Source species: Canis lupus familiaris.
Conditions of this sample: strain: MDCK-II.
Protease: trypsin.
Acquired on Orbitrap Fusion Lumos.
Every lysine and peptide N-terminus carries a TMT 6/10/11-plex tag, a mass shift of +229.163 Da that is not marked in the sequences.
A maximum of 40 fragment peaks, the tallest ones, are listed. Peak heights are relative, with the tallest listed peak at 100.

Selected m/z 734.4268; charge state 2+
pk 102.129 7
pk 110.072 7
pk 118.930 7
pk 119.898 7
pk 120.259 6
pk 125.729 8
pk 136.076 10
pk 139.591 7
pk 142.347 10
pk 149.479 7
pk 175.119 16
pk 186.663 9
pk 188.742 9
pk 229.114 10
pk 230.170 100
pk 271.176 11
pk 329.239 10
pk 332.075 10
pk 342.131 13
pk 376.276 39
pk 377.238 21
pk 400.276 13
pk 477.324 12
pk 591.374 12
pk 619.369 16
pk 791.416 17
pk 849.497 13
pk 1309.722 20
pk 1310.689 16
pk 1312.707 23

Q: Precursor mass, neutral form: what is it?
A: The m/z less the proton mass (1.00728), all multiplied by 2, is 1466.839 Da.

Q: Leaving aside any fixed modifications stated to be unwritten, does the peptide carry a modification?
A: No, there is none to report.

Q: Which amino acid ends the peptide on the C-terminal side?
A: Lysine, symbol K.

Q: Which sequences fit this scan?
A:
  FIEGDISTK (0.98)

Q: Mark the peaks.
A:
  376.276 y1
  477.324 y2
  849.497 y6
  377.238 b1
  619.369 b3
  791.416 b5
  591.374 a3
  230.170 tag ion